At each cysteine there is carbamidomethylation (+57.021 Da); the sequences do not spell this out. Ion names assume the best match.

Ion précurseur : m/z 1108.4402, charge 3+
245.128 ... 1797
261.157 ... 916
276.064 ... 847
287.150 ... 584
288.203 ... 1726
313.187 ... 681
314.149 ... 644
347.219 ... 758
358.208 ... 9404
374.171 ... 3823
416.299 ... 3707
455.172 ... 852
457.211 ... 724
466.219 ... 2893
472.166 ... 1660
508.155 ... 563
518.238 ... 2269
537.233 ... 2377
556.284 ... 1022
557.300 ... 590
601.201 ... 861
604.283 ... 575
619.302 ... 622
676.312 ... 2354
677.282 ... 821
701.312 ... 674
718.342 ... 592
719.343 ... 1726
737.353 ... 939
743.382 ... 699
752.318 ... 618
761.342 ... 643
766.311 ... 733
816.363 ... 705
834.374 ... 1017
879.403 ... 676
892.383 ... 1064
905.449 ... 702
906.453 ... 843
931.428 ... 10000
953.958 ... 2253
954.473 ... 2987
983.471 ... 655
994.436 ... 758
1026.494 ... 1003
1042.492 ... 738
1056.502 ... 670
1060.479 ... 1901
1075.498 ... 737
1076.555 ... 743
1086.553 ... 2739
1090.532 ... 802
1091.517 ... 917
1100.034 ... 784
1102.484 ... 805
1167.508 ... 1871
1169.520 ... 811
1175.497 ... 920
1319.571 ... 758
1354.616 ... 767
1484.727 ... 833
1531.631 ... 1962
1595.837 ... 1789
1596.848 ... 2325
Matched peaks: int PF at 245.128, y3+ at 261.157, int CD at 276.064, y4+ at 358.208, int PFE at 374.171, y10-H2O++ at 457.211, y10++ at 466.219, int PDGSD at 472.166, y5+ at 518.238, int PFEY at 537.233, b5-H2O+ at 556.284, y7+ at 676.312, b6-H2O+ at 719.343, b6+ at 737.353, y16++ at 766.311, y9-H2O+ at 816.363, y9+ at 834.374, y10+ at 931.428, y11+ at 1060.479, y12+ at 1175.497, y14+ at 1319.571, y16+ at 1531.631
Best candidate: SLPFEYINDDYCDCPDGSDEPGTSACPGGK 90%
Modifications: only the fixed ones
Molecular formula: C138H199N35O55S3
Calculated mass: 3322.3013 Da
Precursor error: -0.8 ppm
Backbone bonds with an ion: 11 of 29
Taxon: Dreissena polymorpha
Measured neutral mass: 3322.299 Da
Order not fixed by the main ion series: S1-Y6, I7-C14, P15-D16, G17-S18, G22-T23, S24-A25, G28-K30

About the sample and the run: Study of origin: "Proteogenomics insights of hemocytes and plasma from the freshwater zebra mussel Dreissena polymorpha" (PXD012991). Material from Dreissena polymorpha was analysed. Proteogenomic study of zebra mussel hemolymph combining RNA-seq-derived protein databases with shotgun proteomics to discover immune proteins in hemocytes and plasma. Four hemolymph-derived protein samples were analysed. Digestion: trypsin. For these measurements the instrument was Q Exactive.